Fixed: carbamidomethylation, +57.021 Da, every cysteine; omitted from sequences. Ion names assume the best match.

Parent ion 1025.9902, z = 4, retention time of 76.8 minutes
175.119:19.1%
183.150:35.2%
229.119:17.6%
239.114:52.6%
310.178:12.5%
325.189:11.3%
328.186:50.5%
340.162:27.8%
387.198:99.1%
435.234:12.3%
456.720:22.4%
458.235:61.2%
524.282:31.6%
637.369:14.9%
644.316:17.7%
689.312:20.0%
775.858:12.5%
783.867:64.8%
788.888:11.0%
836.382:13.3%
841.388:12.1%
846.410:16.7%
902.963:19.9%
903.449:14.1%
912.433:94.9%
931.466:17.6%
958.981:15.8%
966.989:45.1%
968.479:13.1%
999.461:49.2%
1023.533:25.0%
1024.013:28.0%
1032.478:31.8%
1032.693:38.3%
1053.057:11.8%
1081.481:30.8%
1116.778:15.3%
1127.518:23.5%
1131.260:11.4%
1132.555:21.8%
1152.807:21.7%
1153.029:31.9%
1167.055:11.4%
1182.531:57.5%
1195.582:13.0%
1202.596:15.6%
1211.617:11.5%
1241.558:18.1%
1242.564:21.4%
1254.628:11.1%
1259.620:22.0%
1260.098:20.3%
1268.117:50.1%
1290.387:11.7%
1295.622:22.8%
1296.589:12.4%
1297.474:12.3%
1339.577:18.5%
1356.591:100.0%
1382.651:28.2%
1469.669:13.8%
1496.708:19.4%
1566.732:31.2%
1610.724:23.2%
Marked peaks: y12 at 1356.591; y3 at 387.198; y8 at 912.433; y14(2+) at 783.867; y4 at 458.235; b2 at 239.114; b24(2+) at 1268.117; y9 at 999.461; b18(2+) at 966.989; b5 at 524.282; y14 at 1566.732; b3 at 340.162; b19(2+) at 1023.533; y10 at 1127.518; y8(2+) at 456.720; y11+i at 1242.564; b16(2+) at 902.963; y1 at 175.119; y12-17 at 1339.577; y11 at 1241.558; y5 at 644.316; b17(2+) at 931.466; internal IN[Deamidated] at 229.119; b15(2+) at 846.410; b6 at 637.369; y13 at 1469.669; b6-18(2+) at 310.178; b4-18 at 435.234; b22-17(2+) at 1167.055; internal NPI at 325.189
First choice: THTIAINNANTFQHQLGALGCSANPIN[Deamidated]NQSPGNWAPDR
Conf.: 50%
Alternatives: THTIAINNANTFQHQLGALGCSANPINN[Deamidated]QSPGNWAPDR (confidence 45%)
Same sequence; the site is what is uncertain.
Measured neutral mass: 4099.932 Da

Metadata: For digestion, trypsin was used. The peptides were measured on LTQ Orbitrap Velos.